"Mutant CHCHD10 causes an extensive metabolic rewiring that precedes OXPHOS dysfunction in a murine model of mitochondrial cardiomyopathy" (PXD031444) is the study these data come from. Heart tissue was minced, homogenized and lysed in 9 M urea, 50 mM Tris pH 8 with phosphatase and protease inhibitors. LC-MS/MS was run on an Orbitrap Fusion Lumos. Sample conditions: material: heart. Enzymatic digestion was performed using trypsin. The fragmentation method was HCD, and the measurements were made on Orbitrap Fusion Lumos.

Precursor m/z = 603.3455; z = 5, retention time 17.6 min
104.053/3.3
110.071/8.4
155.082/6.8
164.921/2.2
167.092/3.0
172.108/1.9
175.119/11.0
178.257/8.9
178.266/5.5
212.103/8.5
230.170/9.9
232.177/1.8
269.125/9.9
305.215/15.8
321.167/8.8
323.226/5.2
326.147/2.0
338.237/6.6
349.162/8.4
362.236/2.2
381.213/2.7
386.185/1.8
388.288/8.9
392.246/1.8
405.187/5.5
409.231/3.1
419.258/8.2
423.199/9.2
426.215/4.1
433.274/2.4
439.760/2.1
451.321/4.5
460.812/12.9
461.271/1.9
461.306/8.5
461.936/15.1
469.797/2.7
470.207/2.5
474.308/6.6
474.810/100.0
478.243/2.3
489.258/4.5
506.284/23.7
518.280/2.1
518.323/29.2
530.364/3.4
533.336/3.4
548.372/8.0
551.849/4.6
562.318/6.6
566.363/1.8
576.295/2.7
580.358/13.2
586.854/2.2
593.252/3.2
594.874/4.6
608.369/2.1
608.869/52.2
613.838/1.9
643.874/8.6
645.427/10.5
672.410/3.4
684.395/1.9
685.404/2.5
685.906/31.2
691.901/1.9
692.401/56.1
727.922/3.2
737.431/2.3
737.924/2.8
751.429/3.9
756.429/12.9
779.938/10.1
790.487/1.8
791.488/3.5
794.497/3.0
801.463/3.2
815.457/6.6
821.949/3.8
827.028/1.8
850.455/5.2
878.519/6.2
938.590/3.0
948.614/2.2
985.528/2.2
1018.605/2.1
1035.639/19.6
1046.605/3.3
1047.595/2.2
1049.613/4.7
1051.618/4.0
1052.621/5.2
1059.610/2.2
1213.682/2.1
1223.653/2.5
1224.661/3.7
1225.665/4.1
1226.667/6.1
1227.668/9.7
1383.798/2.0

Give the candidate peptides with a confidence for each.
[TMTpro]-GGPK[TMTpro]PGGGPGMGAPGGHPK[TMTpro]PPHR, probability 99%

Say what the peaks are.
104.053: immonium M, 110.071: immonium H, 155.082: int(GP), 175.119: y1, 212.103: int(PGG), 269.125: int(PGGG), 305.215: cleaved tag, 349.162: int(PGGH), 362.236: b1, 409.231: y3, 419.258: b2, 423.199: int(PGGGPG), 461.936: y10^3+, 469.797: y5^2+, 474.810: b4^2+, 489.258: y4-17, 506.284: y4, 518.323: y6^2+, 530.364: int(PK[TMTpro]), 551.849: b6^2+, 580.358: b7^2+, 586.854: y7^2+, 608.869: b8^2+, 643.874: y9^2+, 685.906: b10^2+, 692.401: y10^2+, 727.922: y11^2+, 751.429: b11^2+, 756.429: y12^2+, 779.938: b12^2+, 815.457: b13^2+, 821.949: y13^2+, 850.455: y14^2+, 878.519: int(PGGHPK[TMTpro]), 938.590: y5, 948.614: b4, 1018.605: y6-17, 1035.639: y6, 1383.798: y10